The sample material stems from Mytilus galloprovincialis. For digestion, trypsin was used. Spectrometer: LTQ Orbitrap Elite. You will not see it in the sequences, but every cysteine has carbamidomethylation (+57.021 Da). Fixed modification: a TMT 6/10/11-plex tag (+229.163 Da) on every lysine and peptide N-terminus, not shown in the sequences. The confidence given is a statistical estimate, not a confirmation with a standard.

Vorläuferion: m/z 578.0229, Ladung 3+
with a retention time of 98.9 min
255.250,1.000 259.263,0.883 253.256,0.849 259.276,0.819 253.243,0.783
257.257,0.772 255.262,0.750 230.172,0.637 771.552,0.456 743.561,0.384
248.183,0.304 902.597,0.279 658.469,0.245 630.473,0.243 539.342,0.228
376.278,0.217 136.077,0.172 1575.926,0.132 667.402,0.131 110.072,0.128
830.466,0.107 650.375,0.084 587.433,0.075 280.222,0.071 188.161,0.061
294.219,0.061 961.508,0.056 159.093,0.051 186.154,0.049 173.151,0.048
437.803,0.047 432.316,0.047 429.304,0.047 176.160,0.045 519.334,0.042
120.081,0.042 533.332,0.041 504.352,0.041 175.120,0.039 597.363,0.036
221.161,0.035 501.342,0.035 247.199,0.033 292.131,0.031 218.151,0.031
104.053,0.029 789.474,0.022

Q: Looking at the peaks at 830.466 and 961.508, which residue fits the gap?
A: Spacing 131.042 -> methionine (M), residue mass 131.040.

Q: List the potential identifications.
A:
- KALMYQYK (secure)

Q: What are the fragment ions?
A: 376.28 [y1 +K] | 539.34 [y2 +Y] | 667.40 [y3 +Q] | 830.47 [y4 +Y] | 961.51 [y5 +M] | 587.43 [b1 +K] | 294.22 [b1^2+] | 658.47 [b2 +A] | 771.55 [b3 +L] | 902.60 [b4 +M] | 533.33 [b5^2+ +Y] | 597.36 [b6^2+ +Q] | 650.38 [y3-NH3] | 630.47 [a2] | 743.56 [a3] | 104.05 [Imm-M] | 136.08 [Imm-Y] | 230.17 [whole tag]